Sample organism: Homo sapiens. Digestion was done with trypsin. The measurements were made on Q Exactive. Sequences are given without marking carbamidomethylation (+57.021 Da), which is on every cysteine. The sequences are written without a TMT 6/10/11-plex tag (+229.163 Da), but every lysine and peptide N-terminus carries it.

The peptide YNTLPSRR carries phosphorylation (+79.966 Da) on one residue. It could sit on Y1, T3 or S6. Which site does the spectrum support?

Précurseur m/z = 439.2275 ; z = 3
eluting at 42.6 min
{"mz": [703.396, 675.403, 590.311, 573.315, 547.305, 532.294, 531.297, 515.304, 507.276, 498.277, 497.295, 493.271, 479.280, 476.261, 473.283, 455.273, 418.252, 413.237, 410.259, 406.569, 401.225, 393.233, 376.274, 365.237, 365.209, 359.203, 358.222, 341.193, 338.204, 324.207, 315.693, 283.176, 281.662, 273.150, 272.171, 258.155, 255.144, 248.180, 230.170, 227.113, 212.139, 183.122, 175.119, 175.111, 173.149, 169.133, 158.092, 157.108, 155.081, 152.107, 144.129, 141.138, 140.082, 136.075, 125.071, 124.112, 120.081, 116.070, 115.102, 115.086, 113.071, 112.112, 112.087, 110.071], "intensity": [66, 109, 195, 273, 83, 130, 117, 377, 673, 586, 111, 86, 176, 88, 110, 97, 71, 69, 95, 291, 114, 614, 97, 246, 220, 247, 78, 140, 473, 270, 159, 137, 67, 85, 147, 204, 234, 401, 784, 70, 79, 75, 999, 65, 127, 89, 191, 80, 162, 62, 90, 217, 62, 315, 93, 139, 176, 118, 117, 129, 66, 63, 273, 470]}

So it is T3: YNT[Phospho]LPSRR. Localization to T3 is in line with b1 at 393.233 and b2 at 507.276; localization to Y1 is not. Placement on T3 fits y4^2 at 258.155, y3 at 418.252 and y4 at 515.304; placement on S6 does not.

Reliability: 99%
Ions assigned: 175.119 y1, 230.170 tag ion, 507.276 b2, 393.233 b1, 498.277 y4-NH3, 515.304 y4, 136.075 Imm-Y, 406.569 p-H3PO4^3, 112.087 Imm-R-NH3, 365.237 a1, 258.155 y4^2, 590.311 b3-H3PO4, 158.092 y1-NH3, 479.280 a2, 341.193 internal-PSR, 401.225 y3-NH3, 497.295 y4-H2O, 157.108 y1-H2O, 418.252 y3, 413.237 y7-H3PO4^2, 703.396 b4-H3PO4